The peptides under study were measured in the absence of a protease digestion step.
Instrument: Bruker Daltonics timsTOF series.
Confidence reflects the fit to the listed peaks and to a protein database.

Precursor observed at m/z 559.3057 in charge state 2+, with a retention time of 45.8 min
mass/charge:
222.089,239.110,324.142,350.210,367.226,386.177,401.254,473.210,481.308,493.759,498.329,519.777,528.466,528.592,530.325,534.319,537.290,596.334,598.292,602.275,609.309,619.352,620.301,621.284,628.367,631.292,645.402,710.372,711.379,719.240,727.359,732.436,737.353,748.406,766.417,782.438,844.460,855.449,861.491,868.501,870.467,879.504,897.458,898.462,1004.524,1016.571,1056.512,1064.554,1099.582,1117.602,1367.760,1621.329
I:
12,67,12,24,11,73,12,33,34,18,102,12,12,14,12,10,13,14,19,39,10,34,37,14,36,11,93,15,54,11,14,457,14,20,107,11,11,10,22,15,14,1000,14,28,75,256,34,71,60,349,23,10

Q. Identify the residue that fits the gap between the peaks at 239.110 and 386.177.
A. That is a gap of 147.067, so it matches phenylalanine (F) (residue mass 147.068).

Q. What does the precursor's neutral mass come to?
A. From (m/z − 1.00728) × 2 we get 1116.597 Da.

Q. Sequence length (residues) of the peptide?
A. The peptide has 9 residues.

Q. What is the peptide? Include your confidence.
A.
#1 THFSFPLRL (secure, 99%)

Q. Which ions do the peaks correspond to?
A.
498.329: y4
645.402: y5
732.436: y6
879.504: y7
1016.571: y8
239.110: b2
386.177: b3
473.210: b4
493.759: b8^2
481.308: y4-NH3
628.367: y5-NH3
861.491: y7-H2O
602.275: b5-H2O
1117.602: precursor

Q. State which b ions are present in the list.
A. b2, b3, b4 and b8.

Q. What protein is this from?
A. Ubiquitin carboxyl-terminal hydrolase 34 (USP34, Q70CQ2), residues 2105 to 2113.